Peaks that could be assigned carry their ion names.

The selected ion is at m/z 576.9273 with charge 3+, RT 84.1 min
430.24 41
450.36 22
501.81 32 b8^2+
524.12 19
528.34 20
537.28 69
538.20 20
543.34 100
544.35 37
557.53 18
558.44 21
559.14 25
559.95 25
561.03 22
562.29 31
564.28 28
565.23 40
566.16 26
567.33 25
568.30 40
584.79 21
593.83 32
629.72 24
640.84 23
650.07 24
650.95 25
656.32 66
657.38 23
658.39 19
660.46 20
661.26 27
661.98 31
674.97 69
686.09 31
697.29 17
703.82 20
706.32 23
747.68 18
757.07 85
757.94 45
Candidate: IMC[Carbamidomethyl]HDDDDKDPVLR
Confidence: 85%
Not ruled out: another sequence or form (15%)
Elemental formula: C70H113N21O26S2
Monoisotopic mass: 1727.7607 Da
Precursor error: -0.4 ppm
Backbone bonds with an ion: 1 of 13
From protein: DENN domain-containing protein 5A (Dennd5a, Q6PAL8)
Protein positions: 589-602

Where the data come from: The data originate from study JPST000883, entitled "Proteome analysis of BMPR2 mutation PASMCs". Sample species: Mus musculus. The sample: material: pulmonary artery smooth muscle cells; genotype: BMPR2 mutant, PERK conditional knockout; treatment: hypoxia. Enzyme used for proteolysis: trypsin. The mass spectrometer used for acquisition was Orbitrap Fusion ETD. The fragment scans are low resolution (about ±0.5 m/z).